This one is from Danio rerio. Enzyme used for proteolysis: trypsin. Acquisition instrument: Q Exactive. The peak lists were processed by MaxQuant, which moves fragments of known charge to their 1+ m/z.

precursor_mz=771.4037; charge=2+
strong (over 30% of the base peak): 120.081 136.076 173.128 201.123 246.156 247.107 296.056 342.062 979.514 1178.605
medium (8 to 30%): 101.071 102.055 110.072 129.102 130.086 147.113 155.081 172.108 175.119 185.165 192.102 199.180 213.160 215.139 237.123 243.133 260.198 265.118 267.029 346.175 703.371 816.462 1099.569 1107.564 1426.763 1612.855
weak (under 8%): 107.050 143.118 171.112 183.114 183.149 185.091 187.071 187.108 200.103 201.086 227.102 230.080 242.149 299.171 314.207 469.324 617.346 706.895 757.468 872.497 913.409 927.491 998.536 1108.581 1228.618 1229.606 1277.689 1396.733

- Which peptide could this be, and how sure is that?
  1) YTVAQYLTLQDAR [high, 99%]

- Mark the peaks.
  - 101.071: immonium Q
- 136.076: immonium Y
- 175.119: y1
- 237.123: a2
- 246.156: y2
- 247.107: b2-H2O
- 265.118: b2
- 299.171: internal-VAQ
- 346.175: b3-H2O
- 703.371: y6
- 816.462: y7
- 979.514: y8
- 1107.564: y9
- 1178.605: y10
- 1277.689: y11

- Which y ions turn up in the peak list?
  y1, y2, y6, y7, y8, y9, y10 and y11.